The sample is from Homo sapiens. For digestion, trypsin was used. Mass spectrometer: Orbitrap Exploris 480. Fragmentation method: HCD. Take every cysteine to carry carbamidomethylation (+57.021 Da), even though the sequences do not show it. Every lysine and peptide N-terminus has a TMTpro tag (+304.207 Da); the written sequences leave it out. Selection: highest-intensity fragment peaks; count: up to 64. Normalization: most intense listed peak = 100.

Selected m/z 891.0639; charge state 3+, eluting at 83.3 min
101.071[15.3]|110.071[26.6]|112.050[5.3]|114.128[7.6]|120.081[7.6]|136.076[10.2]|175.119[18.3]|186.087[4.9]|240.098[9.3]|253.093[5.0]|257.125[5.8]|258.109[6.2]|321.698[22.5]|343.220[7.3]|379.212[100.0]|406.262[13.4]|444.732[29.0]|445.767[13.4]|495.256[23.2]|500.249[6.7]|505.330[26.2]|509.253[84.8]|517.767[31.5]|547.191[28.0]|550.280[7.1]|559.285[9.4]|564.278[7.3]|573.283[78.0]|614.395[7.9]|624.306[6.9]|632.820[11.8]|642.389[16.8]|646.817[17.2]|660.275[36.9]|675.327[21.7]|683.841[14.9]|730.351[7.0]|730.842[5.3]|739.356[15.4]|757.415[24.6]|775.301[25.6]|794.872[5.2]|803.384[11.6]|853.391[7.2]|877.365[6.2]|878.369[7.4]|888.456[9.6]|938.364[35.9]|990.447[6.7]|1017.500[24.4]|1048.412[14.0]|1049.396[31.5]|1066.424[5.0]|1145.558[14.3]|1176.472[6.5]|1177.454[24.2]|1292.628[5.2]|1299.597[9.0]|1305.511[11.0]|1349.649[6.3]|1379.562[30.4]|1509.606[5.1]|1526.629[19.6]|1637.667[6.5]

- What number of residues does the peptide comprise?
  It has 18 residues.

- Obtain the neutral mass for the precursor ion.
  By the relation M = (m/z − 1.00728) × 3, M is 2670.170 Da.

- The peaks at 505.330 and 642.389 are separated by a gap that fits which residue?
  The spacing comes out at 137.059. That corresponds to histidine (H), residue mass 137.059.

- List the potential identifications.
  TVHDMEQFGQQQYDIY[+79.9663]ER - 0.99

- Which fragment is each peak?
  b4++ at 379.212 | b6++ at 509.253 | b7++ at 573.283 | y4+ at 660.275 | y6+ at 938.364 | y7-NH3+ at 1049.396 | y10+ at 1379.562 | b5++ at 444.732 | y3+ at 547.191 | immonium H at 110.071 | b2+ at 505.330 | y5+ at 775.301 | b4+ at 757.415 | b6+ at 1017.500 | y8-NH3+ at 1177.454 | b3++ at 321.698 | b9++ at 675.327 | y11+ at 1526.629 | y1+ at 175.119 | b8++ at 646.817 | b3+ at 642.389 | b10++ at 739.356 | immonium Q at 101.071 | b7+ at 1145.558 | y7-H2O+ at 1048.412 | b1+ at 406.262 | b11++ at 803.384 | y9-NH3+ at 1305.511 | immonium Y at 136.076 | b5+ at 888.456 | EQ-H2O internal at 240.098 | a3+ at 614.395 | immonium F at 120.081 | b7-H2O++ at 564.278 | b10-H2O++ at 730.351 | b6-H2O++ at 500.249 | y8-H2O+ at 1176.472 | y12-NH3+ at 1637.667 | b9+ at 1349.649 | EQ internal at 258.109 | QQ internal at 257.125 | b10-NH3++ at 730.842 | b8+ at 1292.628 | b11-NH3++ at 794.872 | y11-NH3+ at 1509.606 | HD internal at 253.093 | y7+ at 1066.424 | GQ internal at 186.087

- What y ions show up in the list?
  y1, y3, y4, y5, y6, y7, y10 and y11.

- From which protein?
  Plakophilin-4 (PKP4, Q99569), residues 357 to 374.